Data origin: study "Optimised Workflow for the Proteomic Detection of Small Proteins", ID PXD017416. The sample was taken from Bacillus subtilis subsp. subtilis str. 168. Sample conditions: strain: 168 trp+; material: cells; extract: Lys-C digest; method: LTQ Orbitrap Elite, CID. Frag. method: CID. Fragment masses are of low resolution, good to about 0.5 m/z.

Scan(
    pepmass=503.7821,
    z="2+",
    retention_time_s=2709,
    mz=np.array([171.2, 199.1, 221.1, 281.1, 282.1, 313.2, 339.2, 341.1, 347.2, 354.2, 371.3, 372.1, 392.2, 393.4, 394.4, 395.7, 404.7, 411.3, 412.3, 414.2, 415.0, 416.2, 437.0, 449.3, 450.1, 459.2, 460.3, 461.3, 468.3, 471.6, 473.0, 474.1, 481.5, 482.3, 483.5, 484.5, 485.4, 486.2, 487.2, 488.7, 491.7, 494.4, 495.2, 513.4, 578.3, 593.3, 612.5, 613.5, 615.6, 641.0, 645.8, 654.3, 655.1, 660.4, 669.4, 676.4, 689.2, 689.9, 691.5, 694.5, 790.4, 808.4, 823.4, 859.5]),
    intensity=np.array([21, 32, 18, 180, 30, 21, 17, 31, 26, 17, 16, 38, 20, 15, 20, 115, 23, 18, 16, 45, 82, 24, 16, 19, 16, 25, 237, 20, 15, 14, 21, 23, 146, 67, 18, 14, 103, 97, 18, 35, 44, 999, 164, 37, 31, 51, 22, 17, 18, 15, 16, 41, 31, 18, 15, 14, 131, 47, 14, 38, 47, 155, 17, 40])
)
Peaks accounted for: 347.2 (y3) | 494.4 (y4) | 593.3 (y5) | 694.5 (y6) | 808.4 (y7) | 199.1 (b2) | 313.2 (b3) | 414.2 (b4) | 513.4 (b5) | 859.5 (b8) | 790.4 (y7-H2O) | 395.7 (y7-H2O²⁺) | 171.2 (a2) | 485.4 (a5)
Matches:
1. VVNTVFKAE [secure]
Monoisotopic mass: 1005.5495 Da; Matched intensity: 46%; Bonds covered: 6 of 8; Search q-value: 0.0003; Protein match: Teichoic acid poly(glycerol phosphate) polymerase (tagF, P13485); Location: 738-746; Taxon: Bacillus subtilis; Measured neutral mass: 1005.550 Da; Order taken from the database: K7-A8